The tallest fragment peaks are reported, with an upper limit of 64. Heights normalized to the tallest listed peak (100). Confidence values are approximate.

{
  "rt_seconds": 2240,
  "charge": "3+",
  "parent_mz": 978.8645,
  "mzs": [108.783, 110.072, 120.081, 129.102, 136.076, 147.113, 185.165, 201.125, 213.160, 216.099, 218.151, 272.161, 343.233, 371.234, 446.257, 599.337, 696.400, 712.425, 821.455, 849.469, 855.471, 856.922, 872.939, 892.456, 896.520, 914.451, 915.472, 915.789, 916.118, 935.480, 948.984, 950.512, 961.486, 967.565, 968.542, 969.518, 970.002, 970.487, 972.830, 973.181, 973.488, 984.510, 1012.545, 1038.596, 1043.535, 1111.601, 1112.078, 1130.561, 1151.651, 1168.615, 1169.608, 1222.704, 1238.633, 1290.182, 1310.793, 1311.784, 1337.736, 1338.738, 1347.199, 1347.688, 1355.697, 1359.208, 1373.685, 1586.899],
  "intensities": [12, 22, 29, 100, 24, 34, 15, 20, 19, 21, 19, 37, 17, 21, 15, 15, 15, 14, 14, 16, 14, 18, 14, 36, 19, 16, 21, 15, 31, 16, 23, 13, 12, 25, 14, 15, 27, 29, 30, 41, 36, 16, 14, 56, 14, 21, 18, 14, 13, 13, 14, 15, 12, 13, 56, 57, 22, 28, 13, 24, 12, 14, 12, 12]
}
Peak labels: y1 +K 147.113, y2 +A 218.151, y4 +LD 446.257, y6 +HI 696.400, y8 +SI 896.520, y9 +A 967.565, y10 +A 1038.596, y12 +AI 1222.704, y13 +D 1337.736, y19++ 1043.535, y20++ +H 1112.078, y21++ +I 1168.615, y24++ +DEI 1347.199, b5 599.337, b6 +I 712.425, b7 +H 849.469, b8 +Y 1012.545, b9 +V 1111.601, b11 +ED 1355.697, b14++ +NKD 856.922, b15++ +A 892.456, b16++ +I 948.984, b17++ +A 984.510, b24++ 1359.208, y1-H2O 129.102, y2-NH3 201.125, y9-NH3 950.512, precursor-NH3+++ 973.181, internal ASI 272.161, imm. H 110.072, imm. Y 136.076, y13 isotope 1338.738
Top candidate: IKDEIIHYVEDNKDAIAASIHILDAK - 0.99
Chemical formula: C131H212N34O42
Calculated monoisotopic mass: 2933.5498 Da
Precursor mass error: +7.4 ppm
Cleavages seen: 17 of 25
Source protein: Probable GTP-binding protein EngB (engB, Q6LXQ9)
Species: Methanococcus maripaludis
Observed mass: 2933.572 Da

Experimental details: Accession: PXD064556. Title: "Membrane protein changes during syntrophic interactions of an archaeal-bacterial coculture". Organisms in this study: Nitratidesulfovibrio vulgaris str. Hildenborough and Methanococcus maripaludis S2. Recorded for this sample: treatment: monoculture; material: whole cells; medium: CCMA medium, anaerobic, 37 °C; time: stationary phase. Protease used: trypsin. Spectra were acquired by HCD fragmentation; the instrument was Orbitrap Exploris 480.